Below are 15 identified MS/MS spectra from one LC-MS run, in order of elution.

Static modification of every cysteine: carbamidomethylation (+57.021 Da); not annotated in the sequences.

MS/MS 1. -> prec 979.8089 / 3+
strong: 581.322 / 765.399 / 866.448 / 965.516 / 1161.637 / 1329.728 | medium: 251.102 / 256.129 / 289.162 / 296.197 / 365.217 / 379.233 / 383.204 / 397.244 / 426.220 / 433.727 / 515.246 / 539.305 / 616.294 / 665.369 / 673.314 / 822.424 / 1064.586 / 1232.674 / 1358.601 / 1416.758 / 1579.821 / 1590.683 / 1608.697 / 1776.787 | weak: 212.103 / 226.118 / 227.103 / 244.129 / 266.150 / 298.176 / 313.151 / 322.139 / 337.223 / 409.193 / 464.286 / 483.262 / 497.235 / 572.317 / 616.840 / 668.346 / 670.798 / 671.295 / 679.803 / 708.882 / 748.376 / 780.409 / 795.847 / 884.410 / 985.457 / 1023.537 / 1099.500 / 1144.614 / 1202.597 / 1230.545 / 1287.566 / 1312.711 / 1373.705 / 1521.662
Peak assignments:
* 1161.637 = y10
* 765.399 = y6
* 1329.728 = y12
* 965.516 = y8
* 866.448 = y7
* 581.322 = y10 2+
* 296.197 = int PVV
* 1416.758 = y13
* 539.305 = y4
* 383.204 = y6 2+
* 1232.674 = y11
* 426.220 = y3
* 1064.586 = y9
* 397.244 = int PVVT
* 1608.697 = b17
* 1358.601 = b15
* 365.217 = int PAPV
* 433.727 = y7 2+
* 256.129 = int TGP
* 665.369 = y12 2+
* 1776.787 = b19
* 515.246 = b5
* 673.314 = b7
* 616.294 = b6
* 289.162 = y2
* 1590.683 = b17-H2O
* 1579.821 = y14
* 251.102 = int YS
* 1521.662 = b16
* 464.286 = int PAPVV
* 266.150 = int PAP
* 884.410 = b9
* 748.376 = y6-NH3
* 985.457 = b10
* 795.847 = b17-H2O 2+
* 668.346 = y5
* 671.295 = b15-NH3 2+
* 497.235 = b5-H2O
* 616.840 = y11 2+
* 1099.500 = b12
* 708.882 = y13 2+
* 483.262 = y8 2+
* 212.103 = int PN
* 1144.614 = y10-NH3
* 227.103 = int PE
* 1230.545 = b13
* 409.193 = y3-NH3
* 1312.711 = y12-NH3
* 572.317 = y10-H2O 2+
* 244.129 = a3
* 679.803 = b15 2+
* 1287.566 = b14
* 322.139 = int AYS
* 670.798 = b15-H2O 2+
* 298.176 = int VTP
* 313.151 = int PNT
Call: VGDKDTGPNTGGMGAYSPAPVVTPEIHNR 0.99
Calculated mass: 2936.4087 Da
Precursor mass error: -1.3 ppm
Backbone bonds with an ion: 21 of 28

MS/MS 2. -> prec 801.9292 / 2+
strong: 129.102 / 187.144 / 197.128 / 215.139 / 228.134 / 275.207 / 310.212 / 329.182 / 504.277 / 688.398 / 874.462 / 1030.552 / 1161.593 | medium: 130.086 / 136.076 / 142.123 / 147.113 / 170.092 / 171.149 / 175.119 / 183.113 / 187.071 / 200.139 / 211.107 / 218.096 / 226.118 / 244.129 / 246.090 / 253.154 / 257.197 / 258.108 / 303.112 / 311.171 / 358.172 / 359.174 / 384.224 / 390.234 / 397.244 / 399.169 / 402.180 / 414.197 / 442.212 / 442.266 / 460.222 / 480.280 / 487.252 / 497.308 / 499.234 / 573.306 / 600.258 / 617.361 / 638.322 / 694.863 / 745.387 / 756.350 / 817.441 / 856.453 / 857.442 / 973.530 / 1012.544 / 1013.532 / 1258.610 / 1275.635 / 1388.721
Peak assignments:
* 874.462 = y8
* 1030.552 = y10
* 215.139 = b2
* 187.144 = a2
* 129.102 = y1-H2O
* 197.128 = b2-H2O
* 275.207 = y2
* 228.134 = int LN
* 310.212 = b3-H2O
* 504.277 = y4
* 1161.593 = y11
* 329.182 = int TLN
* 688.398 = y6
* 973.530 = y9
* 1275.635 = y12
* 442.266 = b4
* 246.090 = int NM
* 147.113 = y1
* 303.112 = int NMG
* 617.361 = y5
* 258.108 = int GEA
* 460.222 = int TLNM
* 130.086 = y1-NH3
* 573.306 = b5
* 390.234 = y3
* 200.139 = int LN-CO
* 218.096 = int NM-CO
* 745.387 = y14 2+
* 694.863 = y13 2+
* 359.174 = int LNM
* 358.172 = int NDK
* 638.322 = y12 2+
* 1388.721 = y13
* 817.441 = y7
* 244.129 = int DK
* 414.197 = int AIND
* 1013.532 = y10-NH3
* 187.071 = int GE
* 257.197 = y2-H2O
* 1258.610 = y12-NH3
* 857.442 = y8-NH3
* 402.180 = int NMGV
* 311.171 = int TLN-H2O
* 856.453 = y8-H2O
* 487.252 = y4-NH3
* 1012.544 = y10-H2O
Call: ITLNMGVGEAINDKK 0.99
Calculated mass: 1601.8447 Da
Precursor mass error: -0.5 ppm
Backbone bonds with an ion: 14 of 14

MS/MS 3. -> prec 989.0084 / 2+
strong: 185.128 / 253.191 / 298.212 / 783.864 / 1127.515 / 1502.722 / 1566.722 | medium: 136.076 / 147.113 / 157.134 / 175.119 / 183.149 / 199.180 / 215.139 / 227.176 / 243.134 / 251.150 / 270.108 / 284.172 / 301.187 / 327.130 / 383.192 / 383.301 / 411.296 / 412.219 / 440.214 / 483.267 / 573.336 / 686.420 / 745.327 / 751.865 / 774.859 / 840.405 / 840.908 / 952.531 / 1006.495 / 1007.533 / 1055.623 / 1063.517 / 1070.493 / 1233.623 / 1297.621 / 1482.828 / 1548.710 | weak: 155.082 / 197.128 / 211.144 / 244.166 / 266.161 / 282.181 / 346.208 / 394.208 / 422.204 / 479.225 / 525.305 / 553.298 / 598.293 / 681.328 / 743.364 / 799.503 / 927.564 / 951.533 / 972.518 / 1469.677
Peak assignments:
* 298.212 = b3
* 185.128 = b2
* 783.864 = y15 2+
* 1127.515 = y10
* 1566.722 = y15
* 1502.722 = y15-CH4SO
* 327.130 = int PGDG
* 1063.517 = y10-CH4SO
* 270.108 = int PGD
* 440.214 = int PGDGI
* 1070.493 = y9
* 751.865 = y15-CH4SO 2+
* 1297.621 = y12
* 157.134 = a2
* 1233.623 = y12-CH4SO
* 383.301 = a4
* 483.267 = y4
* 284.172 = y2
* 1006.495 = y9-CH4SO
* 147.113 = y1
* 199.180 = int IL-CO
* 840.908 = y16 2+ isotope
* 745.327 = y6
* 840.405 = y16 2+
* 411.296 = b4
* 383.192 = int LPGD
* 227.176 = int IL
* 183.149 = int LP-CO
* 774.859 = y15-H2O 2+
* 1548.710 = y15-H2O
* 211.144 = int LP
* 598.293 = y5
* 155.082 = int PG
* 681.328 = y6-CH4SO
* 266.161 = y2-H2O
* 1469.677 = y14
Call: IAILPGDGIGPEVM[+15.9949]DQAHK 0.99
Calculated mass: 1976.0037 Da
Precursor mass error: -0.7 ppm
Backbone bonds with an ion: 12 of 18

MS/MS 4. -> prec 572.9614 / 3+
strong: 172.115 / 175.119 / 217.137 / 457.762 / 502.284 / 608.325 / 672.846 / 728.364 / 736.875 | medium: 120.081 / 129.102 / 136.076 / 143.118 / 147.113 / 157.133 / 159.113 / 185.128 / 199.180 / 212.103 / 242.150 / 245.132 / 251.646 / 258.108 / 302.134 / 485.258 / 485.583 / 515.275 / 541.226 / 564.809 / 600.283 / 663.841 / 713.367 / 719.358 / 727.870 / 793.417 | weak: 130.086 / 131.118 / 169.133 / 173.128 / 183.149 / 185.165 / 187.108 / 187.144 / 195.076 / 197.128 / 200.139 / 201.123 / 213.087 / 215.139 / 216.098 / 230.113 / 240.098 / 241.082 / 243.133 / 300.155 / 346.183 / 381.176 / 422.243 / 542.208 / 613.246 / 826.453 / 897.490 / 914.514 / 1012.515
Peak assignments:
* 217.137 = a2
* 457.762 = y8 2+
* 728.364 = y13-NH3 2+
* 672.846 = y12 2+
* 736.875 = y13 2+
* 608.325 = y11 2+
* 175.119 = y1
* 502.284 = y4
* 515.275 = y9 2+
* 251.646 = y4 2+
* 245.132 = b2
* 793.417 = y14 2+
* 727.870 = y13-H2O 2+
* 157.133 = int AL-CO
* 663.841 = y12-H2O 2+
* 564.809 = y10 2+
* 713.367 = y6-NH3
* 258.108 = int QE
* 242.150 = int LQ
* 600.283 = y5-NH3
* 485.258 = y4-NH3
* 159.113 = int SV-CO
* 185.128 = int AL
* 302.134 = int SVD
* 914.514 = y8
* 230.113 = int QE-CO
* 1012.515 = y9-NH3
* 826.453 = y7-NH3
* 422.243 = y7 2+
* 897.490 = y8-NH3
* 240.098 = int QE-H2O
* 300.155 = y5-H2O 2+
* 187.108 = int SV
* 243.133 = y4-NH3 2+
Call: MLQESVDALLDNGRR 0.99
Calculated mass: 1715.8625 Da
Precursor mass error: -0.1 ppm
Backbone bonds with an ion: 10 of 14

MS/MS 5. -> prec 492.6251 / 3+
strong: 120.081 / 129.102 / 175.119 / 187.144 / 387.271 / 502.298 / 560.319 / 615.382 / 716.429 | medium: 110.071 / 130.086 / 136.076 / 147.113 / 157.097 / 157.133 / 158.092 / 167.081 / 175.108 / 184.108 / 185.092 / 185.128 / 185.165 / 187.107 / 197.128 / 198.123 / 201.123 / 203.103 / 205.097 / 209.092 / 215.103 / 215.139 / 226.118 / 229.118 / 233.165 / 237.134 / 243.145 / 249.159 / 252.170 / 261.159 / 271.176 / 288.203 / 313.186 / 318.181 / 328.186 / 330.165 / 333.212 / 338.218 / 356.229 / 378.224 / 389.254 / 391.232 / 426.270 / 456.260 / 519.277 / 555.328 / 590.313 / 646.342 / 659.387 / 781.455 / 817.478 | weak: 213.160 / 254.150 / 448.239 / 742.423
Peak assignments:
* 502.298 = y4
* 615.382 = y5
* 387.271 = y3
* 175.119 = y1
* 129.102 = int GV-CO
* 716.429 = y6
* 120.081 = imm(F)
* 560.319 = b5
* 187.144 = int TL-CO
* 659.387 = b6
* 817.478 = y7
* 243.145 = b2
* 288.203 = y2
* 185.092 = int TT-H2O
* 175.108 = int TT-CO
* 226.118 = b2-NH3
* 271.176 = y2-NH3
* 157.097 = int GV
* 203.103 = int TT
* 233.165 = int LF-CO
* 158.092 = y1-NH3
* 356.229 = b3
* 318.181 = int LFG
* 187.107 = int DV-CO
* 330.165 = int TLD
* 261.159 = int LF
* 389.254 = int KLF
* 201.123 = int VT
* 215.139 = int TL
* 197.128 = int TL-H2O
* 338.218 = b3-H2O
* 215.103 = int DV
* 328.186 = int LDV
* 185.165 = int VI-CO
* 205.097 = int FG
* 229.118 = int LD
* 742.423 = b7-H2O
* 213.160 = int VI
Call: NKLFGVTTLDVIR 0.99
Calculated mass: 1474.8508 Da
Precursor mass error: +1.8 ppm
Backbone bonds with an ion: 10 of 12

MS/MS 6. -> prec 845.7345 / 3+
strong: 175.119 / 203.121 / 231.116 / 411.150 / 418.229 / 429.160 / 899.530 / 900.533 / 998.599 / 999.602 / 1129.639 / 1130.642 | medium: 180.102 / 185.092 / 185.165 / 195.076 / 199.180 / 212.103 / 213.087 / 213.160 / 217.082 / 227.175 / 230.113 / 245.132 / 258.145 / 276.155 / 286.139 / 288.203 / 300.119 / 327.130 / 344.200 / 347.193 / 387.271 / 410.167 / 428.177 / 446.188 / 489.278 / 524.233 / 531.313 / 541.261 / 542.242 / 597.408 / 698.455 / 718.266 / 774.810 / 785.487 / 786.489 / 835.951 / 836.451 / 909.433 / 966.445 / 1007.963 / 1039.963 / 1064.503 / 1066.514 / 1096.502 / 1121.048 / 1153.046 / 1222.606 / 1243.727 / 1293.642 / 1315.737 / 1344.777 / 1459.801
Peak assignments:
* 203.121 = a2
* 231.116 = b2
* 418.229 = y4
* 344.200 = b3
* 531.313 = y5
* 347.193 = y3
* 258.145 = y2-H2O
* 286.139 = int GDL
* 1096.502 = y19 2+
* 1064.503 = y19-CH4SO 2+
* 1039.963 = y18 2+
* 966.445 = y17 2+
* 276.155 = y2
* 1121.048 = y20-CH4SO 2+
* 1007.963 = y18-CH4SO 2+
* 1153.046 = y20 2+
Call: MVILM[+15.9949]DDEDRENEGDLIIAAEK 0.90
Calculated mass: 2534.1880 Da
Precursor mass error: -2.5 ppm
Backbone bonds with an ion: 8 of 21
Likely co-fragmented peptide: QTDTLMVNSTPIVIR [z=2] - y1 175.119, b2 230.113, y2 288.203, y3 387.271, b4 446.188, y5 597.408, y6 698.455, y7 785.487, y8 899.530, y9 998.599, y10 1129.639

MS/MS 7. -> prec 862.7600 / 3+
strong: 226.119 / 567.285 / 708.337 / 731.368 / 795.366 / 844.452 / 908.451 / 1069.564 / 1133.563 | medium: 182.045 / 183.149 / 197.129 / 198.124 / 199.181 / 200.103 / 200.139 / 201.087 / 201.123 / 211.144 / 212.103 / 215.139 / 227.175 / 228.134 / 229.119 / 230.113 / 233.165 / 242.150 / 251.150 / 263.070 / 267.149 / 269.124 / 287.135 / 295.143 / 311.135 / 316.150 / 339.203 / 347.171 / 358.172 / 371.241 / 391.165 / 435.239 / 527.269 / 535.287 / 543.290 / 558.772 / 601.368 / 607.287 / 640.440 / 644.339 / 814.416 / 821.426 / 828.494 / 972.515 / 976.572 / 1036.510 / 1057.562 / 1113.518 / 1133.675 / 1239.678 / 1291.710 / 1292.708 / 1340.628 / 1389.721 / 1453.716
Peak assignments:
* 1069.564 = y10-CH4SO
* 1133.563 = y10
* 795.366 = y7
* 908.451 = y8
* 731.368 = y7-CH4SO
* 844.452 = y8-CH4SO
* 567.285 = y10 2+
* 708.337 = y6
* 339.203 = int IPQ
* 269.124 = b3-H2O
* 371.241 = y3-CH4SO
* 644.339 = y6-CH4SO
* 287.135 = b3
* 358.172 = b4
* 1453.716 = b13
* 607.287 = y5
* 1036.510 = y9
* 543.290 = y5-CH4SO
* 435.239 = y3
* 1389.721 = b13-CH4SO
* 1340.628 = b12
* 558.772 = y10-NH3 2+
* 972.515 = y9-CH4SO
* 391.165 = int M[+15.9949]DK
* 295.143 = y5-H2O 2+
* 347.171 = int AQF
* 1239.678 = y12-CH4SO
* 535.287 = y10-CH4SO 2+
Call: GTQAQFIM[+15.9949]DKFGIPQISTGDM[+15.9949]LR 0.90
Calculated mass: 2585.2618 Da
Precursor mass error: -1.4 ppm
Backbone bonds with an ion: 10 of 22

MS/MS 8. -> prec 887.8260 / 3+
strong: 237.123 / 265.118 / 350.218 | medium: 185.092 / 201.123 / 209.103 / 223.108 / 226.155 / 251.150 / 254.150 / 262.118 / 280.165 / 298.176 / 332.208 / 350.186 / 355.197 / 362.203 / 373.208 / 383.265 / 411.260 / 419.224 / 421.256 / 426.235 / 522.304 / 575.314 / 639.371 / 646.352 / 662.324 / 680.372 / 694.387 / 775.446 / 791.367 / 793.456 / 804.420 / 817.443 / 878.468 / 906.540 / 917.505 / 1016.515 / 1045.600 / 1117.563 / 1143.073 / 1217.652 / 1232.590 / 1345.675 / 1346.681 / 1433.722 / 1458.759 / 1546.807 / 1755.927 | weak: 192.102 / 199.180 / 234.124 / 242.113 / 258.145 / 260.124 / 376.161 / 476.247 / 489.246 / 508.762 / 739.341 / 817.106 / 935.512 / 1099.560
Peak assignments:
* 350.218 = b3
* 1755.927 = y15
* 906.540 = b9
* 1016.515 = y8
* 878.468 = y15 2+
* 1232.590 = y10
* 421.256 = b4
* 793.456 = b8
* 280.165 = int IPS-H2O
* 1346.681 = y11 isotope
* 1117.563 = y9
* 1345.675 = y11
* 298.176 = int IPS
* 775.446 = b8-H2O
* 411.260 = int LIPS
* 355.197 = int PKE
* 817.443 = y22 3+ isotope
* 373.208 = int TGTL
* 1458.759 = y12
* 332.208 = b3-H2O
* 680.372 = b7
* 522.304 = b5
* 362.203 = y3
* 662.324 = y5
* 791.367 = y6
* 639.371 = int PSLLID
* 476.247 = y4
* 260.124 = int TGT
* 1099.560 = y9-H2O
* 817.106 = y22 3+
* 508.762 = y8 2+
* 258.145 = y2-NH3
* 242.113 = int TGT-H2O
Call: VLHATGTLIPSLLIDTPKEWNSQK 0.99
Calculated mass: 2660.4538 Da
Precursor mass error: +0.9 ppm
Backbone bonds with an ion: 16 of 23
Likely co-fragmented peptide: TYISYNFNLISEGDKLGTAGVSNAK [z=3] - b2 265.118, y4 419.224, y6 575.314, y7 646.352, y9 804.420, y10 917.505, y11 1045.600, y13 1217.652, y15 1433.722, y16 1546.807

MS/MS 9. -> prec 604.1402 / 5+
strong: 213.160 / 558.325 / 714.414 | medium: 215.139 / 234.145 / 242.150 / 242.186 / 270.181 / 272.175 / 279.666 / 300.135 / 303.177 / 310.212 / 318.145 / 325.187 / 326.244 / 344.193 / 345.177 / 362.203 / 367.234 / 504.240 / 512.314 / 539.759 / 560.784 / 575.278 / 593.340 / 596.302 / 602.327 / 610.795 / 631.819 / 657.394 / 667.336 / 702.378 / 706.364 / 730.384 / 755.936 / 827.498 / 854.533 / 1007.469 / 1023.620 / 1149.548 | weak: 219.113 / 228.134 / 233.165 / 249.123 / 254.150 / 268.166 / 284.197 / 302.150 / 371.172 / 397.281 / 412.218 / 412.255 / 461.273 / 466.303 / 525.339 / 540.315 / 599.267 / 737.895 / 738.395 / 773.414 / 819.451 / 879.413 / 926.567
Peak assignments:
* 558.325 = y5
* 213.160 = b2
* 714.414 = y7
* 827.498 = y8
* 1023.620 = y10
* 325.187 = int PVQ
* 279.666 = y5 2+
* 326.244 = b3
* 362.203 = y3
* 345.177 = y3-NH3
* 344.193 = y3-H2O
* 367.234 = int PVLG
* 512.314 = y10 2+
* 242.150 = int IAG
* 310.212 = int IPV
* 234.145 = y2
* 593.340 = b14 2+
* 657.394 = y6
* 702.378 = b16 2+
* 270.181 = int VLG
* 461.273 = y4
* 397.281 = b4
* 228.134 = int VQ
* 254.150 = int GVP
* 773.414 = b18 2+
* 738.395 = b17 2+ isotope
* 249.123 = int FT
* 268.166 = int LPG
* 540.315 = y5-H2O
* 412.218 = int PVQS
* 926.567 = y9
* 466.303 = int PVLGV
* 219.113 = int AF
* 737.895 = b17 2+
* 525.339 = b6
Call: VIIAGAGGAAHLPGM[+15.9949]AAAFTSIPVLGVPVQSK 0.99
Calculated mass: 3015.6579 Da
Precursor mass error: +2.2 ppm
Backbone bonds with an ion: 17 of 31

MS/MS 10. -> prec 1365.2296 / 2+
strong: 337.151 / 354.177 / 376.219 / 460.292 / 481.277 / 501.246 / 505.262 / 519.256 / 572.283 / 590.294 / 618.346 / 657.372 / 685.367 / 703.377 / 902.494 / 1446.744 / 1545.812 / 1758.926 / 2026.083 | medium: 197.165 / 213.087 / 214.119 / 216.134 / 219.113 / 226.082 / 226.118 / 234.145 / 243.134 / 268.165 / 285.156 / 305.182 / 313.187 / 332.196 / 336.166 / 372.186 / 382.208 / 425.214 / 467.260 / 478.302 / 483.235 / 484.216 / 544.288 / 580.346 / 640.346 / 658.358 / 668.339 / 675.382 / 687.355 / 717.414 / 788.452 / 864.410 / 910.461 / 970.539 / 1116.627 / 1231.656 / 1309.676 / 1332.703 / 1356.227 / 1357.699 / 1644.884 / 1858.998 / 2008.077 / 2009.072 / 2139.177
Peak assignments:
* 2026.083 = y20
* 703.377 = b6
* 685.367 = b6-H2O
* 501.246 = b4-H2O
* 618.346 = y6
* 376.219 = y4
* 590.294 = b5
* 460.292 = int KFAL
* 1446.744 = y14
* 572.283 = b5-H2O
* 505.262 = y5
* 1758.926 = y17
* 519.256 = b4
* 354.177 = b3-H2O
* 902.494 = y9
* 1545.812 = y15
* 481.277 = int PAVNV
* 382.208 = int PAVN
* 1116.627 = y11
* 234.145 = y2
* 2009.072 = y20-NH3
* 305.182 = y3
* 675.382 = a6
* 268.165 = int PAV
* 372.186 = b3
* 717.414 = y7
* 970.539 = b9
* 788.452 = y8
* 219.113 = int FA
* 1332.703 = y13
* 580.346 = int PAVNVV
* 2139.177 = y21
* 1356.227 = prec-NH3 2+
* 1231.656 = y12
* 313.187 = int VNV
* 332.196 = int FAL
* 226.082 = b2-H2O
* 1644.884 = y16
* 214.119 = int VN
* 285.156 = int AVN
* 243.134 = int LE
* 2008.077 = y20-H2O
* 216.134 = y2-H2O
Call: ENKFALPAVNVVNTDTINAVLEAASK selected as M+1 0.90
Calculated mass: 2727.4443 Da
Backbone bonds with an ion: 19 of 25

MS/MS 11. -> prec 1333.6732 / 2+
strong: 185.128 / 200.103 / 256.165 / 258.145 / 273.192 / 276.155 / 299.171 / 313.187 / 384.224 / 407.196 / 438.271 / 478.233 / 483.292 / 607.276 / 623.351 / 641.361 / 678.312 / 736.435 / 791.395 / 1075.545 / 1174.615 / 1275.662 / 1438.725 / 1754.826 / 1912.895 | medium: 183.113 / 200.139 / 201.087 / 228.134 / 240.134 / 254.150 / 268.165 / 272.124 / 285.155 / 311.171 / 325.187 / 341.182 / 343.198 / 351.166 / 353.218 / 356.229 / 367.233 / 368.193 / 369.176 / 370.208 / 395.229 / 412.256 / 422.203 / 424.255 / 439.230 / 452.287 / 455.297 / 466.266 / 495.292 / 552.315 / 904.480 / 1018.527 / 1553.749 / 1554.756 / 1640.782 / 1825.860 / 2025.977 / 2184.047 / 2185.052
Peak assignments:
* 678.312 = y6
* 1075.545 = y10
* 185.128 = b2
* 384.224 = b4
* 478.233 = y4
* 200.103 = int AQ
* 1912.895 = y18
* 623.351 = b7-H2O
* 483.292 = b5
* 607.276 = y5
* 791.395 = y7
* 407.196 = y3
* 258.145 = y2-H2O
* 1275.662 = y12
* 256.165 = b3
* 299.171 = int AQV
* 313.187 = int IAQ
* 736.435 = b8-H2O
* 1174.615 = y11
* 1754.826 = y16
* 276.155 = y2
* 1438.725 = y13
* 641.361 = b7
* 1640.782 = y15
* 2185.052 = y21 isotope
* 228.134 = int QV
* 904.480 = y8
* 455.297 = a5
* 1825.860 = y17
* 466.266 = b5-NH3
* 1554.756 = y14 isotope
* 272.124 = int AEA
* 1553.749 = y14
* 2184.047 = y21
* 1018.527 = y9
* 285.155 = int QVG
* 2025.977 = y19
* 356.229 = a4
* 412.256 = int IAQV
* 200.139 = int QV-CO
* 201.087 = int AE
Call: AIAQVGTISANSDYTVGNLIAEAMEK 0.99
Calculated mass: 2665.3269 Da
Precursor mass error: +1.9 ppm
Backbone bonds with an ion: 22 of 25

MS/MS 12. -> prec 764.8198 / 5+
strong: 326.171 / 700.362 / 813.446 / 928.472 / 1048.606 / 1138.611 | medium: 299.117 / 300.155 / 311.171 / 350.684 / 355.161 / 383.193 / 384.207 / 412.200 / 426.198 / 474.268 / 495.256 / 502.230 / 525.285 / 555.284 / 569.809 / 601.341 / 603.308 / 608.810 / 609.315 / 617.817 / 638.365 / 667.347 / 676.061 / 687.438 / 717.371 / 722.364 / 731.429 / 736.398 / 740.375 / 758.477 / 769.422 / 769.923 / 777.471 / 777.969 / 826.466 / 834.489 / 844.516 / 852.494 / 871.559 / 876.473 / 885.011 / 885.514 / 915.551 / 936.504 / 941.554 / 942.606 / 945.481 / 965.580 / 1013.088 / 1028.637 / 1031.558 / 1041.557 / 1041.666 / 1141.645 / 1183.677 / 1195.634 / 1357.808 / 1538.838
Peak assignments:
* 700.362 = y6
* 928.472 = y8
* 326.171 = int PID
* 813.446 = y7
* 1048.606 = b20 2+
* 1138.611 = y10
* 1195.634 = y11
* 383.193 = int GPID
* 474.268 = y4
* 350.684 = y6 2+
* 1141.645 = b21 2+
* 569.809 = y10 2+
* 603.308 = y5
* 1013.088 = b19 2+
* 300.155 = int LAD
* 1041.557 = y9
Call: LVKPHGTVLDGIFGLLHNIAWTNQGPIDLPELADR 0.90
Calculated mass: 3819.0472 Da
Precursor mass error: +4.0 ppm
Backbone bonds with an ion: 11 of 34

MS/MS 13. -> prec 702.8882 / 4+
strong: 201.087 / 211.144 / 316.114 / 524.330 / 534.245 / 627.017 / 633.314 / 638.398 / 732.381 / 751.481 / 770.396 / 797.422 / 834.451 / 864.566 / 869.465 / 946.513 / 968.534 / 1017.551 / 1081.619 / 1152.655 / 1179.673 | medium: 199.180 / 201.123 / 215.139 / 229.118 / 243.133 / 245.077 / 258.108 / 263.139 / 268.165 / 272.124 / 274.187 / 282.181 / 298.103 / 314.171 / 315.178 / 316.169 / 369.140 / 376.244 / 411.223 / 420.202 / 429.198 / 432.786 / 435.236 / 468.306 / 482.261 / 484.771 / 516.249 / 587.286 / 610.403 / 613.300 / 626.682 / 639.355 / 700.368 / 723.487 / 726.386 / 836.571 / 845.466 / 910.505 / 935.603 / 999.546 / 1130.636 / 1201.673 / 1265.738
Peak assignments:
* 751.481 = b7
* 732.381 = y6
* 633.314 = y5
* 638.398 = b6
* 211.144 = int PL
* 946.513 = y8
* 864.566 = b8
* 1179.673 = b11
* 534.245 = y4
* 1017.551 = y9
* 316.114 = int AED
* 201.087 = int AE
* 845.466 = y7
* 723.487 = a7
* 201.123 = int DI-CO
* 432.786 = b8 2+
* 429.198 = int IAED
* 258.108 = int GEA
* 935.603 = b9
* 836.571 = a8
* 376.244 = b7 2+
* 1130.636 = y10
* 610.403 = a6
* 1201.673 = y11
* 315.178 = b3
* 215.139 = int TL
* 420.202 = y3
* 298.103 = int AED-H2O
* 999.546 = y9-H2O
* 468.306 = b9 2+
* 314.171 = int IAE
* 245.077 = int ED
* 243.133 = int IE
* 229.118 = int DI
Call: ASRPLLIIAEDIEGEALATLVVNNMR 0.99
Calculated mass: 2807.5215 Da
Precursor mass error: +0.8 ppm
Backbone bonds with an ion: 15 of 25

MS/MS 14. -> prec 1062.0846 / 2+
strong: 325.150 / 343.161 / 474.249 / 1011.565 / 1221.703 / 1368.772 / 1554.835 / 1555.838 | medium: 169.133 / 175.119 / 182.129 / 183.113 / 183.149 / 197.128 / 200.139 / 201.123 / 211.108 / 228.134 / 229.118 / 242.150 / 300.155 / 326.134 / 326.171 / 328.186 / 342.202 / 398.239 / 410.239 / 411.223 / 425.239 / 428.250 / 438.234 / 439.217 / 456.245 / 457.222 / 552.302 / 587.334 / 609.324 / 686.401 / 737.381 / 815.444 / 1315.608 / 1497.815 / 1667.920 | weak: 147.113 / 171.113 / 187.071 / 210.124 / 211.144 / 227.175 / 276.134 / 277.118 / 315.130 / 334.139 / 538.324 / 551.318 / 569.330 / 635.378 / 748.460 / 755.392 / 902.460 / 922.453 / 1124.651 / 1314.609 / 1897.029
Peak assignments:
* 1221.703 = y11
* 474.249 = y4
* 1555.838 = y14 isotope
* 1554.835 = y14
* 1368.772 = y12
* 343.161 = b3
* 1011.565 = y9
* 325.150 = b3-H2O
* 439.217 = b4-NH3
* 456.245 = b4
* 1667.920 = y15
* 200.139 = a2
* 326.134 = b3-NH3
* 228.134 = b2
* 438.234 = b4-H2O
* 587.334 = y5
* 1497.815 = y13
* 201.123 = int DI-CO
* 229.118 = int DI
* 175.119 = y1
* 211.108 = b2-NH3
* 326.171 = int PVE
* 197.128 = int PV
* 686.401 = y6
* 425.239 = int PVEV
* 428.250 = a4
* 300.155 = int LGE
* 328.186 = int VDI
* 552.302 = b5-NH3
* 169.133 = int PV-CO
* 342.202 = int DIL
* 609.324 = b6-NH3
* 815.444 = y7
* 183.149 = int PL-CO
* 737.381 = b7-H2O
* 457.222 = y4-NH3
* 569.330 = b5
* 755.392 = b7
* 1124.651 = y10
* 211.144 = int PL
* 187.071 = int GE
* 635.378 = int PLPVEV
* 538.324 = int PVEVI
* 210.124 = b2-H2O
* 171.113 = int LG
* 551.318 = b5-H2O
* 277.118 = int EF
* 227.175 = int IL
* 334.139 = int GEF
* 902.460 = b8
Call: QVDILGEFPLPVEVIPMAR 0.99
Calculated mass: 2122.1496 Da
Precursor mass error: +2.4 ppm
Backbone bonds with an ion: 14 of 18

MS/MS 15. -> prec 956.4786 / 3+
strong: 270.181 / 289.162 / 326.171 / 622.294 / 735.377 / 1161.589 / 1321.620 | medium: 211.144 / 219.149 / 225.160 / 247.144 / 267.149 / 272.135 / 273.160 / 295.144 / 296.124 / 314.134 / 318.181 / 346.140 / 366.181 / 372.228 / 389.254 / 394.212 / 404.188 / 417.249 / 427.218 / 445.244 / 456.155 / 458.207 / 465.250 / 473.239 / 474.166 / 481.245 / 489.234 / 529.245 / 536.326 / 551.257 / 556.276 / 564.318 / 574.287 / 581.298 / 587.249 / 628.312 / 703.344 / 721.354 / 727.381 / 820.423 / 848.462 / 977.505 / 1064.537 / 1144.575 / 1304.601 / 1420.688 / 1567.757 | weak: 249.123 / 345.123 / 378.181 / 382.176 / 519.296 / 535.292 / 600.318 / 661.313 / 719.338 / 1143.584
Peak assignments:
* 1161.589 = y10
* 289.162 = y2
* 622.294 = y5
* 1321.620 = y11
* 326.171 = int PLD
* 735.377 = y6
* 270.181 = b3
* 848.462 = y7
* 551.257 = y4
* 427.218 = int PSEL
* 417.249 = b4
* 1064.537 = y9
* 314.134 = int PSE
* 272.135 = y2-NH3
* 404.188 = y3
* 1420.688 = y12
* 247.144 = int VF
* 296.124 = int PSE-H2O
* 473.239 = int PLDF
* 219.149 = int VF-CO
* 564.318 = b5
* 727.381 = b6
* 977.505 = y8
* 295.144 = int FF
* 394.212 = int VFF
* 721.354 = int PLDFTF
* 574.287 = int PLDFT
* 389.254 = a4
* 267.149 = int FF-CO
* 489.234 = int YPLD
* 1567.757 = y13
* 458.207 = int FFY
* 474.166 = int CPSE
* 1304.601 = y11-NH3
* 581.298 = y10 2+
* 536.326 = a5
* 211.144 = int PL
* 661.313 = y11 2+
* 1143.584 = y10-H2O
* 249.123 = int FT
* 345.123 = int CPS
Call: AVVFFYPLDFTFVCPSELIAFDNR 0.99
Calculated mass: 2866.4040 Da
Precursor mass error: +3.5 ppm
Backbone bonds with an ion: 16 of 23

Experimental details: Sample source (organism): Aliivibrio salmonicida LFI1238. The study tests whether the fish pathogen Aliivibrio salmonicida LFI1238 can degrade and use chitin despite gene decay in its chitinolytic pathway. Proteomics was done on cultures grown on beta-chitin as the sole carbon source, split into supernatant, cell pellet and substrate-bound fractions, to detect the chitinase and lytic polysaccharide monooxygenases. Sample details: strain: LFI1238; medium: minimal medium with 1% beta-chitin as sole carbon source; time: mid-exponential phase. For digestion, trypsin was used. MS instrument: Q Exactive | fragmentation: HCD.